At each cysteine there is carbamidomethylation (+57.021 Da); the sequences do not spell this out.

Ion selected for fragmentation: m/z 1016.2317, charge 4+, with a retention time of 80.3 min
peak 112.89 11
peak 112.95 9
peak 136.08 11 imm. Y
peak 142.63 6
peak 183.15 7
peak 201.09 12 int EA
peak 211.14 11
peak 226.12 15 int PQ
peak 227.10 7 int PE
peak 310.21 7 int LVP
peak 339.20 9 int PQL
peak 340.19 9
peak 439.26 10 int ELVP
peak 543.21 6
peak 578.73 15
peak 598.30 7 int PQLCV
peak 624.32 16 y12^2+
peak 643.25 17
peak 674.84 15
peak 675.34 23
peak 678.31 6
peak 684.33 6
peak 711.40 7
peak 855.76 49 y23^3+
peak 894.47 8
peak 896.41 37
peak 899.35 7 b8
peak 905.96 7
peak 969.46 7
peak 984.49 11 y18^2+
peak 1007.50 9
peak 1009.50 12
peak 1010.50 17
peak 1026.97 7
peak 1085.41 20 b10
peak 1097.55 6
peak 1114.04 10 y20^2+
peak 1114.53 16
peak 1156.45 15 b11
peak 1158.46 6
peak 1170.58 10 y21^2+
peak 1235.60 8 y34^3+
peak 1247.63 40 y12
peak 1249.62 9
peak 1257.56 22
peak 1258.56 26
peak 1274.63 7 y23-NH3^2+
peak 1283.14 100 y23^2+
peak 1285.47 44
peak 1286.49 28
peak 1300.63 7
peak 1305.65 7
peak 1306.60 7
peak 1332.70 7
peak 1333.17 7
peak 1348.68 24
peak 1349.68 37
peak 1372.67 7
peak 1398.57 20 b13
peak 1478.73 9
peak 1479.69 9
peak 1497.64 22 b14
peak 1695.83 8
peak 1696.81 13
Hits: {"MPEPEEADGEAELVPQLCVLEEYSVPCAHAAHVTGVK": 0.90}
PTMs: only the fixed ones
Precursor mass error: +3.0 ppm
Explained intensity: 43%
Cleavages seen: 10 of 36
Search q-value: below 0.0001
Protein: tRNA (34-2'-O)-methyltransferase regulator WDR6 (Wdr6, Q99ME2)
Species: Mus musculus
Measured neutral mass: 4060.898 Da
Order not shown by the fragments: M1-E3, P4-D8, G9-E10, E12-L13, P15-Q16, C18-V19, L20-V25, P26-K37

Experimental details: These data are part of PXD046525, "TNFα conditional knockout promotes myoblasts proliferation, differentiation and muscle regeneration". The sample was prepared from Mus musculus. The study asks how loss of TNFα in muscle affects myoblast differentiation and which proteins in the TNFα pathway change. Primary myoblasts from floxed control and TNFα conditional knockout mice were differentiated for 2 days, and their nuclear and cytoplasmic proteins were profiled separately. The peptides result from digestion with trypsin. Setup: Orbitrap Exploris 480, HCD.